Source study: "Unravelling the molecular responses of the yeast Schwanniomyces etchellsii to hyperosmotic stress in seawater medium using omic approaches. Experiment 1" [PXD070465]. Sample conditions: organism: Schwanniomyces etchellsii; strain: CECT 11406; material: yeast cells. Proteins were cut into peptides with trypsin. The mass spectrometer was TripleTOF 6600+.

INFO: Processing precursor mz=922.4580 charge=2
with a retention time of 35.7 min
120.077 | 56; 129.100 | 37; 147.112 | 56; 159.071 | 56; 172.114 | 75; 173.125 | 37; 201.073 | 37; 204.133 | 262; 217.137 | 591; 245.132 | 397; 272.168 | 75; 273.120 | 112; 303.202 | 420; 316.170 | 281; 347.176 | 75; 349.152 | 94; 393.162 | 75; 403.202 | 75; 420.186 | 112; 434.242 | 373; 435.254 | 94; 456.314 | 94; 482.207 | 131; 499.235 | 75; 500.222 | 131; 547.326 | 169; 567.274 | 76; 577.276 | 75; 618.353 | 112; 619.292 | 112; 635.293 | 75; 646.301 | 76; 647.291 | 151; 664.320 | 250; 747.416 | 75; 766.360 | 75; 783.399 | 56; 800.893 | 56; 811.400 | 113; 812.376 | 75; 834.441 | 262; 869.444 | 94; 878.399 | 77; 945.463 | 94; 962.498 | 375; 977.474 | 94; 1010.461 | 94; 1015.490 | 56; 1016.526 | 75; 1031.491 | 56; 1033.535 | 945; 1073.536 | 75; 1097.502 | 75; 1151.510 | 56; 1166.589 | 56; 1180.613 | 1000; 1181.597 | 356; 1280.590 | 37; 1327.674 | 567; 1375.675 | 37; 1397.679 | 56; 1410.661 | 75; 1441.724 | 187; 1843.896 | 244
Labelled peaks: 147.112 [y1+] | 204.133 [y2+] | 217.137 [a2+] | 245.132 [b2+] | 273.120 [internal-ASN] | 303.202 [y3+] | 316.170 [b3+] | 349.152 [internal-SNF] | 403.202 [b4+] | 420.186 [internal-ASNF] | 434.242 [y4+] | 499.235 [b5-H2O+] | 500.222 [b5-NH3+] | 547.326 [y5+] | 618.353 [y6+] | 646.301 [b6-H2O+] | 647.291 [b6-NH3+] | 664.320 [b6+] | 747.416 [y7+] | 834.441 [y8+] | 945.463 [y9-NH3+] | 962.498 [y9+] | 1010.461 [b9+] | 1016.526 [y10-NH3+] | 1033.535 [y10+] | 1097.502 [b10+] | 1180.613 [y11+] | 1327.674 [y12+] | 1410.661 [b13+] | 1441.724 [y13+]
Proposed sequence: MLASNFFAQSEALMVGK
Certainty: 99%
Other possibilities: none in contention
Precursor mass error: +0.3 ppm
Explained intensity: 73%
Bonds covered: 15 of 16
Stretches of unproven order: M1-L2